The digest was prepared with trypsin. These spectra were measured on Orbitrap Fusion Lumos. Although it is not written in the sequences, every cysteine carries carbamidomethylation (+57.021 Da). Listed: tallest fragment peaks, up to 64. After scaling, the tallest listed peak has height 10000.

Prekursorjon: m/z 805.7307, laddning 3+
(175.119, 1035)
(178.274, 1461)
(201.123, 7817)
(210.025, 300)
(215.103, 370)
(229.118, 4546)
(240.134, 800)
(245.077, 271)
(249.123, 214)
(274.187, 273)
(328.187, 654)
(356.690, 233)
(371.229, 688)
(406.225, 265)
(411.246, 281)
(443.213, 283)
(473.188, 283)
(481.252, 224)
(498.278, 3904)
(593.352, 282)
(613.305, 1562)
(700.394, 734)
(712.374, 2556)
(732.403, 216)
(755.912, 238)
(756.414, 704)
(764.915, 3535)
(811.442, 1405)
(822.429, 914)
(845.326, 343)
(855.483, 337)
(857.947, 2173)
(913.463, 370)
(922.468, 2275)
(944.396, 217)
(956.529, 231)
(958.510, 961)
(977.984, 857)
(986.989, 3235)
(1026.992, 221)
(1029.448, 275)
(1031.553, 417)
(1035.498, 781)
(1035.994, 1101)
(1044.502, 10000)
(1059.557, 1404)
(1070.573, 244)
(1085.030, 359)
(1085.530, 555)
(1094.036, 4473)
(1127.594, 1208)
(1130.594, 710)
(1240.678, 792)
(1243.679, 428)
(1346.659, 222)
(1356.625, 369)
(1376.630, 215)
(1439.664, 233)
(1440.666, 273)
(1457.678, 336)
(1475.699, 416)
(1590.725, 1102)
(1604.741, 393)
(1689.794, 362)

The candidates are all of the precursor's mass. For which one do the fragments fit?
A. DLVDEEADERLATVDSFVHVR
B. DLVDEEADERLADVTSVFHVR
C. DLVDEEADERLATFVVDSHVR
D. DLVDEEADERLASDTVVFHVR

C (DLVDEEADERLATFVVDSHVR). Matched b and y ions: 20 for A, 18 for B, 27 for C and 18 for D.

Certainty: 99%
Ions assigned: 175.119 y1+, 274.187 y2+, 411.246 y3+, 498.278 y4+, 613.305 y5+, 712.374 y6+, 356.690 y6++, 811.442 y7+, 406.225 y7++, 958.510 y8+, 1059.557 y9+, 1130.594 y10+, 1243.679 y11+, 700.394 y12++, 764.915 y13++, 822.429 y14++, 857.947 y15++, 922.468 y16++, 986.989 y17++, 1044.502 y18++, 1094.036 y19++, 229.118 b2+, 328.187 b3+, 443.213 b4+, 1356.625 b12+, 1457.678 b13+, 1604.741 b14+, 481.252 y4-NH3+, 755.912 y13-H2O++, 913.463 y16-H2O++, 977.984 y17-H2O++, 1035.498 y18-H2O++, 1035.994 y18-NH3++, 1085.030 y19-H2O++, 1085.530 y19-NH3++, 1439.664 b13-H2O+, 201.123 a2+, 215.103 internal-VD, 245.077 internal-DE, 249.123 internal-TF, 473.188 internal-VDEE, 1440.666 b13-H2O+ isotope